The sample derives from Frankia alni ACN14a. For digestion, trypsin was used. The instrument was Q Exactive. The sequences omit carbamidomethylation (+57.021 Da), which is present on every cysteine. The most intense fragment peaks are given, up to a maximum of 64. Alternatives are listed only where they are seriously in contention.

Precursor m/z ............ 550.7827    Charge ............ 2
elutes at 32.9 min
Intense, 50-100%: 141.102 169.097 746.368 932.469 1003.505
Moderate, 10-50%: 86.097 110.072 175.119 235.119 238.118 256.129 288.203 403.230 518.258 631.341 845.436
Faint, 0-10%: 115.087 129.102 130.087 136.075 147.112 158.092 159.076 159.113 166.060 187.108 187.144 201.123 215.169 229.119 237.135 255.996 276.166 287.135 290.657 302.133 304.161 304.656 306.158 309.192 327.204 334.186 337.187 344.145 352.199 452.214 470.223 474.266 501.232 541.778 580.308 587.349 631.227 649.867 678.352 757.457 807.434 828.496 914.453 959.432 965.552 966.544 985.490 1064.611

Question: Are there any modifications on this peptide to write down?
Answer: The answer is no.

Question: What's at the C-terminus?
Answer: Arginine [R].

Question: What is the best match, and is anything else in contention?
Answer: PASVDLDVER
P(correct): 0.99
Close rivals: none

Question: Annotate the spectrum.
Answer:
175.119  y1
304.161  y2
403.230  y3
518.258  y4
631.341  y5
746.368  y6
845.436  y7
932.469  y8
1003.505  y9
169.097  b2
256.129  b3
470.223  b5
158.092  y1-NH3
287.135  y2-NH3
501.232  y4-NH3
914.453  y8-H2O
985.490  y9-H2O
238.118  b3-H2O
337.187  b4-H2O
452.214  b5-H2O
141.102  a2
541.778  precursor-H2O++
159.076  int AS
159.113  int SV-CO
187.108  int SV
201.123  int DL-CO
229.119  int DL
302.133  int SVD
344.145  int DLD
86.097  imm L/I

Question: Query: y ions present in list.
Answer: y1, y2, y3, y4, y5, y6, y7, y8 and y9.

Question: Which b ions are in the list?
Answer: b2, b3 and b5.

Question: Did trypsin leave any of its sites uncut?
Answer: The peptide contains none.